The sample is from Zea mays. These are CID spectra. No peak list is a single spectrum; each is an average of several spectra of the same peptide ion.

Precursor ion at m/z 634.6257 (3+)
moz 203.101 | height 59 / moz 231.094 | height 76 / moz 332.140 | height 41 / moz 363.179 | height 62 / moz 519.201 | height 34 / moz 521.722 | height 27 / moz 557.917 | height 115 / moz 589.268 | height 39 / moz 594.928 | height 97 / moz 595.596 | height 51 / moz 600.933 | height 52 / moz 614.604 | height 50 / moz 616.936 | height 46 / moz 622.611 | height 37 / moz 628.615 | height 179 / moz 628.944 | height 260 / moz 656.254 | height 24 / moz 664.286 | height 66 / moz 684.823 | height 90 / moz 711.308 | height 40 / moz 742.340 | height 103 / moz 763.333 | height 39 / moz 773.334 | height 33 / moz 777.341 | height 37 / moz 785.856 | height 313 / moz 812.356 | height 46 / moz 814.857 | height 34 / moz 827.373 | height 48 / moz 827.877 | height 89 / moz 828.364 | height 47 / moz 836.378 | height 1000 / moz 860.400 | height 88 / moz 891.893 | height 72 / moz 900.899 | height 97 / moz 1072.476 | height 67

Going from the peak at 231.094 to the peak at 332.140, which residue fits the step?
Difference 101.046, in line with threonine (T) (residue mass 101.048).

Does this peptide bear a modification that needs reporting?
No, none.

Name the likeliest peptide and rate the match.
1) TETSDNTHRPVWDSEK, 0.99

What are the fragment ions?
- a2, 203.101
- b2, 231.094
- b3, 332.140
- y3, 363.179
- b9(2+), 521.722
- y14(3+), 557.917
- y15(3+), 600.933
- prec-H2O(3+), 628.615
- prec-NH3(3+), 628.944
- y5, 664.286
- y11(2+), 684.823
- y12(2+), 742.340
- y13-NH3(2+), 777.341
- y13(2+), 785.856
- y14-H2O(2+), 827.373
- y14-NH3(2+), 827.877
- y14(2+), 836.378
- y7, 860.400
- y15-H2O(2+), 891.893
- y15(2+), 900.899